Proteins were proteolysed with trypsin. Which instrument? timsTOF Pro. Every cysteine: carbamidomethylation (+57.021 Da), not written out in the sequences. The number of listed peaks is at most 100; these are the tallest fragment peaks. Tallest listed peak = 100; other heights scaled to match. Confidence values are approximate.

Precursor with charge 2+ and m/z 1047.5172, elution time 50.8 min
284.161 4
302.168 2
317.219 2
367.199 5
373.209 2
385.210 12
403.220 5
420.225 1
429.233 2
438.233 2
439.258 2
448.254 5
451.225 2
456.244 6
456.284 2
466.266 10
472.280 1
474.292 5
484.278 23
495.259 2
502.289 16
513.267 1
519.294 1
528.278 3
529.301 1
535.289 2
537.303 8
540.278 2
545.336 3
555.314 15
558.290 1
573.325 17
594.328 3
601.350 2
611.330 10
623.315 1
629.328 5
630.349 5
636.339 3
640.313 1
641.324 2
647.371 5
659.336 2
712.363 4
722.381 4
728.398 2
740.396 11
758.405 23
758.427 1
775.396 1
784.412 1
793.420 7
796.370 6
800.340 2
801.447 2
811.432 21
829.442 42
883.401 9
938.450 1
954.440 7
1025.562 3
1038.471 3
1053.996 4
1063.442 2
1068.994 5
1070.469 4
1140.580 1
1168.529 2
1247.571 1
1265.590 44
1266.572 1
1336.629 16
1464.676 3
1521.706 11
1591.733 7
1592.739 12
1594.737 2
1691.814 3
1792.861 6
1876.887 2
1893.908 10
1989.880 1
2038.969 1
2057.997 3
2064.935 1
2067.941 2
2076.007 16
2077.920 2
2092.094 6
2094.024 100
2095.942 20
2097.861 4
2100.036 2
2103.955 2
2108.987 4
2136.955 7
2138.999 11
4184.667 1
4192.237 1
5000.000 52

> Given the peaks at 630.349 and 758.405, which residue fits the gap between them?
Gap of 128.056 observed, consistent with residue mass 128.059 for glutamine (Q).

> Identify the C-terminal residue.
Lysine (K).

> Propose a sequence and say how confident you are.
TVTTVAGQAPVDGACTTM[Oxidation]LGK - 98%

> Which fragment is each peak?
284.161 -> b3-18, 302.168 -> b3, 317.219 -> y3, 373.209 -> internal-TTVA, 385.210 -> b4-18, 403.220 -> b4, 474.292 -> a5, 484.278 -> b5-18, 502.289 -> b5, 555.314 -> b6-18, 573.325 -> b6, 630.349 -> b7, 740.396 -> b8-18, 758.405 -> b8, 801.447 -> a9, 811.432 -> b9-18, 829.442 -> b9, 938.450 -> y19-18^2+, 954.440 -> y9, 1025.562 -> b11, 1168.529 -> y11, 1247.571 -> y12-18, 1265.590 -> y12, 1336.629 -> y13, 1464.676 -> y14, 1521.706 -> y15, 1592.739 -> y16, 1691.814 -> y17, 1792.861 -> y18, 1876.887 -> y19-17, 1893.908 -> y19, 2094.024 -> precursor